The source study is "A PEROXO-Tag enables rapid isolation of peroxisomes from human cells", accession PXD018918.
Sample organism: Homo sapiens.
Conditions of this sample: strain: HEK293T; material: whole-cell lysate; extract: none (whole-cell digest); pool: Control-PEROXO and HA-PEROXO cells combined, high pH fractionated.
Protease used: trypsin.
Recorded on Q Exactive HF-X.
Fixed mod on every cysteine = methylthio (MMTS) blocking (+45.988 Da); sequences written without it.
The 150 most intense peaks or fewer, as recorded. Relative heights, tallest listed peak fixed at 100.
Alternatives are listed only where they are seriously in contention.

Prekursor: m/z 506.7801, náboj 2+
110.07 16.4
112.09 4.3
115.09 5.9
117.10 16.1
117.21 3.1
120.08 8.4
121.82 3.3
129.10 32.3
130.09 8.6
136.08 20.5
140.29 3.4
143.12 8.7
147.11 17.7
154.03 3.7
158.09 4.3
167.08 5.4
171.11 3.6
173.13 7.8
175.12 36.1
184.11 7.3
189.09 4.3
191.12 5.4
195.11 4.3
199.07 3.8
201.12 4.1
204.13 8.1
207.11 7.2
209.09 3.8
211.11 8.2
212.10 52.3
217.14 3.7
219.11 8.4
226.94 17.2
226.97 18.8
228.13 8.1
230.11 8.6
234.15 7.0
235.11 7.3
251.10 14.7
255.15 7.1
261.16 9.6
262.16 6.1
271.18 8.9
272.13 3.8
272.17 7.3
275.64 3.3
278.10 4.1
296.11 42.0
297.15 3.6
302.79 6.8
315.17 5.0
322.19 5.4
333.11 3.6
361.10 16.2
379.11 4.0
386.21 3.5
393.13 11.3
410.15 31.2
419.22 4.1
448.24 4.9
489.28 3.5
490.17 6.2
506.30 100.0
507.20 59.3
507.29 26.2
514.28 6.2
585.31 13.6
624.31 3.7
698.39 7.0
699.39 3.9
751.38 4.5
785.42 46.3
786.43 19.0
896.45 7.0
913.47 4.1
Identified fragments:
y1	175.12
y2	272.17
y3	386.21
y4	514.28
y5	585.31
y6	698.39
y7	785.42
y8	913.47
b2	228.13
b3	315.17
y1-17	158.09
y2-17	255.15
y8-17	896.45
y8-18^2	448.24
b2-17	211.11
b3-18	297.15
immonium R-17	112.09
y7+i	786.43
Candidate sequences:
1. VQSLAQNPR: 0.99
Modified residues: none
Calculated mass: 1011.5461 Da
Precursor mass error: -0.5 ppm
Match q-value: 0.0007
Source protein: Protein cramped-like (CRAMP1, Q96RY5)
Location: 336-344
Organism: Homo sapiens
Neutral mass: 1011.546 Da
Stretches of unproven order: none